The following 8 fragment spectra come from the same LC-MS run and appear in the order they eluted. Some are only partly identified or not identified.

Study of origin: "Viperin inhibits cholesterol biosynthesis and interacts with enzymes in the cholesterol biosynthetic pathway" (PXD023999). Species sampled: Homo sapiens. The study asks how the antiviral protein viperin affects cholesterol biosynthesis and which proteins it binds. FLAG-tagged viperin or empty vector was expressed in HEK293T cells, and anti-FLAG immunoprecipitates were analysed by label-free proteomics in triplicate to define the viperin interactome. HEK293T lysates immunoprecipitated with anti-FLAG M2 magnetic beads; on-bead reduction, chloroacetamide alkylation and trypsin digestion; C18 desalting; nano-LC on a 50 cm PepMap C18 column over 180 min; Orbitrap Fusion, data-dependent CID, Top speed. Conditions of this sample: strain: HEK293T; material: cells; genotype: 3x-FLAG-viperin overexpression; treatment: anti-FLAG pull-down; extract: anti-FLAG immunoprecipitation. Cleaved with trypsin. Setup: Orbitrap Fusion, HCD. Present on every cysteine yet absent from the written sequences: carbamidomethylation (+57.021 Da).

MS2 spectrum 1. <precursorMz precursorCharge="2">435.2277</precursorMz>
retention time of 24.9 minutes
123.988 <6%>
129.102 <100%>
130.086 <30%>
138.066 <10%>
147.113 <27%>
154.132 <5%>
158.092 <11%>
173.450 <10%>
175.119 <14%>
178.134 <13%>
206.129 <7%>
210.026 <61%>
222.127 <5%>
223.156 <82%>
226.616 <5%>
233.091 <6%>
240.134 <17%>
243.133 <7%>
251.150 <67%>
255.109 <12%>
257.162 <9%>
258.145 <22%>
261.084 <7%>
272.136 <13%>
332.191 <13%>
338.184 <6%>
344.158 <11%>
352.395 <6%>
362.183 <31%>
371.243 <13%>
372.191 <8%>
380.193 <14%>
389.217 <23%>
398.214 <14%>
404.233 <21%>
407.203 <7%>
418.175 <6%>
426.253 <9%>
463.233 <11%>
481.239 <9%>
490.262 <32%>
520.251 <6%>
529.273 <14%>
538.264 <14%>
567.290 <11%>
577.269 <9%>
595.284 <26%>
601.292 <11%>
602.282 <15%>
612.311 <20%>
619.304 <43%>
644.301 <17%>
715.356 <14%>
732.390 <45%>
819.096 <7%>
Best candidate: HLETGGQK (99%)
Ion assignments: 147.113 is y1 | 332.191 is y3 | 389.217 is y4 | 490.262 is y5 | 619.304 is y6 | 732.390 is y7 | 251.150 is b2 | 380.193 is b3 | 481.239 is b4 | 538.264 is b5 | 595.284 is b6 | 129.102 is y1-H2O | 130.086 is y1-NH3 | 257.162 is y2-H2O | 258.145 is y2-NH3 | 372.191 is y4-NH3 | 601.292 is y6-H2O | 602.282 is y6-NH3 | 715.356 is y7-NH3 | 362.183 is b3-H2O | 463.233 is b4-H2O | 520.251 is b5-H2O | 577.269 is b6-H2O | 223.156 is a2 | 567.290 is a6 | 243.133 is internal LE | 344.158 is internal TGGQ

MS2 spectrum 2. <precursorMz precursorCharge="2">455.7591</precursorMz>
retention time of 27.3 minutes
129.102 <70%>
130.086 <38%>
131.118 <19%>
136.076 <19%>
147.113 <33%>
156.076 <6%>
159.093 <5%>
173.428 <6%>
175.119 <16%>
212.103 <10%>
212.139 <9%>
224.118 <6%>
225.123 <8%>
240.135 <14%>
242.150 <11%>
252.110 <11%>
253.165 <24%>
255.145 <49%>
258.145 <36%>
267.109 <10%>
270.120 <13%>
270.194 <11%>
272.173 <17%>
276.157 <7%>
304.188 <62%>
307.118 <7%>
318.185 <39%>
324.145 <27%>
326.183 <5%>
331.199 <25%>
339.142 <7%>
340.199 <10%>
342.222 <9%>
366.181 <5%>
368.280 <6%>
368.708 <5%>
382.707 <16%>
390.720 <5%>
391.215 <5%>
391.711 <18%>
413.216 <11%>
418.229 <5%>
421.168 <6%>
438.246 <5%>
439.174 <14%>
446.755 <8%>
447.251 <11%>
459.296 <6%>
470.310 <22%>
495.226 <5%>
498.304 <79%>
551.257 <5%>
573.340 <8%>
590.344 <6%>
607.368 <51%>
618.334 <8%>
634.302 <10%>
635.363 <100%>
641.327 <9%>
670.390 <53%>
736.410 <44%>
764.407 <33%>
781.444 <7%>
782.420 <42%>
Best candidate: LRVEHEK (85%)
Ion assignments: 147.113 is y1 | 276.157 is y2 | 413.216 is y3 | 641.327 is y5 | 270.194 is b2 | 498.304 is b4 | 635.363 is b5 | 318.185 is b5++ | 764.407 is b6 | 382.707 is b6++ | 129.102 is y1-H2O | 130.086 is y1-NH3 | 258.145 is y2-H2O | 253.165 is b2-NH3 | 618.334 is b5-NH3 | 470.310 is a4 | 607.368 is a5 | 736.410 is a6 | 446.755 is p-H2O++ | 447.251 is p-NH3++

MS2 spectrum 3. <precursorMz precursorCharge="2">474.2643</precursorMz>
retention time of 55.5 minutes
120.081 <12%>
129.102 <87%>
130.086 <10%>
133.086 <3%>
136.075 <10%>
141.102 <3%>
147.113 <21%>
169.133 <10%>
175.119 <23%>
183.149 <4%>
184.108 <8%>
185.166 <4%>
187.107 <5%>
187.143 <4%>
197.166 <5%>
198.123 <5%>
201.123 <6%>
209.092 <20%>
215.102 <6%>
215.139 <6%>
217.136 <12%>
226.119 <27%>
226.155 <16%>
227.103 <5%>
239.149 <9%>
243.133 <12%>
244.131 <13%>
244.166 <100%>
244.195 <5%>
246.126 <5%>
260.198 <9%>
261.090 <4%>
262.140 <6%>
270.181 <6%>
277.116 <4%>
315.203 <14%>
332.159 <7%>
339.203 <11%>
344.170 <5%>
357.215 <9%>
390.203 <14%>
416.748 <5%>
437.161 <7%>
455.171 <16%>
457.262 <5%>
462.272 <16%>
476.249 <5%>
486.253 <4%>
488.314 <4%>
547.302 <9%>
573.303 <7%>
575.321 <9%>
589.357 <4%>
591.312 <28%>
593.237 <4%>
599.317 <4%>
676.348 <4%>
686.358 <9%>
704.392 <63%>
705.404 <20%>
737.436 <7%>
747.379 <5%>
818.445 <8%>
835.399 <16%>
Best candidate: DKLEFAPK (99%)
Ion assignments: 147.113 is y1 | 244.166 is y2 | 315.203 is y3 | 462.272 is y4 | 591.312 is y5 | 704.392 is y6 | 416.748 is y7++ | 244.131 is b2 | 357.215 is b3 | 486.253 is b4 | 129.102 is y1-H2O | 130.086 is y1-NH3 | 226.155 is y2-H2O | 573.303 is y5-H2O | 226.119 is b2-H2O | 227.103 is b2-NH3 | 339.203 is b3-H2O | 686.358 is b6-H2O | 344.170 is b6-NH3++ | 215.139 is internal LE-CO | 243.133 is internal LE | 277.116 is internal EF | 390.203 is internal LEF | 120.081 is immonium F

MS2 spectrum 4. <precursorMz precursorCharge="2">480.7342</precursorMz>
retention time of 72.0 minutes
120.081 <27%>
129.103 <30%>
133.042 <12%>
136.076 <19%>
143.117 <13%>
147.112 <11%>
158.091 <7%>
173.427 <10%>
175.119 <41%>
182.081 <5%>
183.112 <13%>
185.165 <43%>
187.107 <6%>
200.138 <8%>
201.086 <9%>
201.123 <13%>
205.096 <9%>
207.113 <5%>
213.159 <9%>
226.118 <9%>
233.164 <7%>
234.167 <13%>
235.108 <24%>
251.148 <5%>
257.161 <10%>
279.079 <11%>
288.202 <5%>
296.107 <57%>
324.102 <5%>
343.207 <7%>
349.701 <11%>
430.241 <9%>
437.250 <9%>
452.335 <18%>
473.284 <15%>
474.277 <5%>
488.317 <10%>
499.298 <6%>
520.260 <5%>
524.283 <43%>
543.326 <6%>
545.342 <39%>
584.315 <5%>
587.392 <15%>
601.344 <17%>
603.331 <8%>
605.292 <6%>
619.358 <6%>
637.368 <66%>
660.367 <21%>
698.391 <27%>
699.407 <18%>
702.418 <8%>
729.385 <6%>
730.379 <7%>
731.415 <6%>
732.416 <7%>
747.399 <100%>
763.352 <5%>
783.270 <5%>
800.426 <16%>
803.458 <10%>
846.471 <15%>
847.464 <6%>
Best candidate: CYLSYVR (99%)
Ion assignments: 175.119 is y1 | 437.250 is y3 | 524.283 is y4 | 637.368 is y5 | 800.426 is y6 | 324.102 is b2 | 158.091 is y1-NH3 | 257.161 is y2-NH3 | 619.358 is y5-H2O | 133.042 is a1 | 296.107 is a2 | 136.076 is immonium Y

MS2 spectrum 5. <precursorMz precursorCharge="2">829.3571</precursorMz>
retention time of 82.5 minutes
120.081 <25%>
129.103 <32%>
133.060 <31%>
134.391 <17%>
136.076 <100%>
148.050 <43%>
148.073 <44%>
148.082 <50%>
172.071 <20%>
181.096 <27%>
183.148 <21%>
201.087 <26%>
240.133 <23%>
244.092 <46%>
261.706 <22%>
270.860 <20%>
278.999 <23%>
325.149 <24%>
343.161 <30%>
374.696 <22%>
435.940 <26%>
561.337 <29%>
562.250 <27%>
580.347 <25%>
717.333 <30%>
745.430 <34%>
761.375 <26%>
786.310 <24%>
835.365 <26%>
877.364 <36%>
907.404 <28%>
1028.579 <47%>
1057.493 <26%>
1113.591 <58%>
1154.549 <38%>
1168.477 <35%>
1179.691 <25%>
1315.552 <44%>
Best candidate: NEVFYQCPDQMAR (90%)
Ion assignments: 717.333 is y6 | 877.364 is y7 | 1168.477 is y9 | 1315.552 is y10 | 244.092 is b2 | 343.161 is b3 | 325.149 is b3-H2O | 120.081 is immonium F | 136.076 is immonium Y

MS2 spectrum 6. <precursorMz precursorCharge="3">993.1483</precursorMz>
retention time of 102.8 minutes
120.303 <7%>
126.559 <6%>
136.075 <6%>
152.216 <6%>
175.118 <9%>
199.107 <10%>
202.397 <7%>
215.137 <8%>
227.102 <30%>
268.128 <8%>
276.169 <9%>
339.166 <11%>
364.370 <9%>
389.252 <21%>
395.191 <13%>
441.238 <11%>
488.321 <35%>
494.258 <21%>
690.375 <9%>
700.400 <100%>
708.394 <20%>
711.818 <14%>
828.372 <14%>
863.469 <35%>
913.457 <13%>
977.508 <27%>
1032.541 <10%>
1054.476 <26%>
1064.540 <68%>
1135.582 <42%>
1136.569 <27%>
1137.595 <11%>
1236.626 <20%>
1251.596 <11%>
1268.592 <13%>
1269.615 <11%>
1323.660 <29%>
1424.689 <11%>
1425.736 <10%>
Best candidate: not identified

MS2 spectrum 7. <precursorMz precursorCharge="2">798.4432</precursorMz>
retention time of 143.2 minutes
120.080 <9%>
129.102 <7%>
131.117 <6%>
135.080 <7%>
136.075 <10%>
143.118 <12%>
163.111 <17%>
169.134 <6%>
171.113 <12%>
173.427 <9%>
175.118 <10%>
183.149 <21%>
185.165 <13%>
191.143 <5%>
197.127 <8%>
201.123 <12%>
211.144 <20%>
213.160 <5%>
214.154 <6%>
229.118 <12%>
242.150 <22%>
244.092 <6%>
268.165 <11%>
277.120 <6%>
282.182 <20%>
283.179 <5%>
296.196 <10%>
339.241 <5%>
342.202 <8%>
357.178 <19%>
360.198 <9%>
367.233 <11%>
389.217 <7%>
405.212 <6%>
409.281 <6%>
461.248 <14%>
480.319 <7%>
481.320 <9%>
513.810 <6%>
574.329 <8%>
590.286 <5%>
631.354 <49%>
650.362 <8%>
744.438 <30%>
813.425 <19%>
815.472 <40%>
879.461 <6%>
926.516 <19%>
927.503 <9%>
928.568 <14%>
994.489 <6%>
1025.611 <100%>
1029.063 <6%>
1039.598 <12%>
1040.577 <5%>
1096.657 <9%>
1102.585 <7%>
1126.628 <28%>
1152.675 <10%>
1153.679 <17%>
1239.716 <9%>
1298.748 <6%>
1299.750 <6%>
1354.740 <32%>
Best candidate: IQDLSLLYQLFSR (99%)
Ion assignments: 175.118 is y1 | 650.362 is y5 | 813.425 is y6 | 926.516 is y7 | 1039.598 is y8 | 1126.628 is y9 | 1239.716 is y10 | 1354.740 is y11 | 242.150 is b2 | 357.178 is b3 | 214.154 is a2 | 389.217 is internal QLF | 405.212 is internal LYQ | 120.080 is immonium F | 136.075 is immonium Y

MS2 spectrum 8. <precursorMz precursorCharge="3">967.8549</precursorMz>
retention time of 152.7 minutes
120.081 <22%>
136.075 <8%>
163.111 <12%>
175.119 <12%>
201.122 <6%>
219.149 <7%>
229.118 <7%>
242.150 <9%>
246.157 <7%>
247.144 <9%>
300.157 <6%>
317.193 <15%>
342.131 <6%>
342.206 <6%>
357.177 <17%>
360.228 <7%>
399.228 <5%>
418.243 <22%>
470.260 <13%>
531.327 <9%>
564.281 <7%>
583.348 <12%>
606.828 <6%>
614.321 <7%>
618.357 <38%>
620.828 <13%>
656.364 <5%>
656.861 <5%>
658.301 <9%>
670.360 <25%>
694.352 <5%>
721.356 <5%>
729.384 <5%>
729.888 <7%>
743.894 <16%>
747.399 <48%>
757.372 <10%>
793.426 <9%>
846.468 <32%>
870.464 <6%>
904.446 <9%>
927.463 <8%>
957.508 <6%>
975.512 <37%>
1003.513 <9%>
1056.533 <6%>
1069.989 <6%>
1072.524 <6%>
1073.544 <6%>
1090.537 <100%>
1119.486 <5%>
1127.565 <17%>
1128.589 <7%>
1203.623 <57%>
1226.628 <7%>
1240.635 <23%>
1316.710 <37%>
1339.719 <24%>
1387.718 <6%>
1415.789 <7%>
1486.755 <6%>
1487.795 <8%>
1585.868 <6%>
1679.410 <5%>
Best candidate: IQDLIDDKDALVFVLIDEVESLTAAR (99%)
Ion assignments: 175.119 is y1 | 246.157 is y2 | 317.193 is y3 | 418.243 is y4 | 531.327 is y5 | 618.357 is y6 | 747.399 is y7 | 846.468 is y8 | 975.512 is y9 | 1090.537 is y10 | 1203.623 is y11 | 1316.710 is y12 | 1415.789 is y13 | 242.150 is b2 | 357.177 is b3 | 470.260 is b4 | 583.348 is b5 | 1056.533 is b9 | 1127.565 is b10 | 564.281 is b10++ | 1240.635 is b11 | 620.828 is b11++ | 1339.719 is b12 | 670.360 is b12++ | 743.894 is b13++ | 1585.868 is b14 | 793.426 is b14++ | 729.384 is y7-H2O | 957.508 is y9-H2O | 1072.524 is y10-H2O | 201.122 is internal SL | 219.149 is internal VF-CO | 229.118 is internal DL | 247.144 is internal VF | 300.157 is internal DAL | 360.228 is internal LVF | 399.228 is internal DALV | 120.081 is immonium F